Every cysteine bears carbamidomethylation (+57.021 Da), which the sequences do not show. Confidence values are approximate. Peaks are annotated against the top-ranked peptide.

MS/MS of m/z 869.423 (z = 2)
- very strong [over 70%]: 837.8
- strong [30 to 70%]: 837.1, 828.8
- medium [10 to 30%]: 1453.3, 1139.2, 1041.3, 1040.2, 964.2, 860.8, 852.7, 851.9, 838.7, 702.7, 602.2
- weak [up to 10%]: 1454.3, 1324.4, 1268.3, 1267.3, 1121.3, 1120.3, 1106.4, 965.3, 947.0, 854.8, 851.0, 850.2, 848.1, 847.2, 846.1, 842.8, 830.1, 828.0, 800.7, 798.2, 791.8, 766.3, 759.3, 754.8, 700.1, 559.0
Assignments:
602.2 → y5
791.8 → y14-H2O 2+
800.7 → y14 2+
850.2 → y7
964.2 → y8
965.3 → y8 isotope
1120.3 → y10
1121.3 → y10 isotope
1267.3 → y11
1268.3 → y11 isotope
1324.4 → y12
1453.3 → y13
1454.3 → y13 isotope
Proposed peptide: HM(+15.99)EGFGVNTFSLINR
How sure: 90%
Mods: oxidation on M2
Chemical formula: C76H116N22O23S
Bond coverage: 8 of 14
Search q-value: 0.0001
Measured neutral mass: 1736.831 Da

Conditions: Peptides were produced with trypsin as the protease. Tandem mass spectra were obtained by CID. Fragment masses are of low resolution, good to about 0.5 m/z.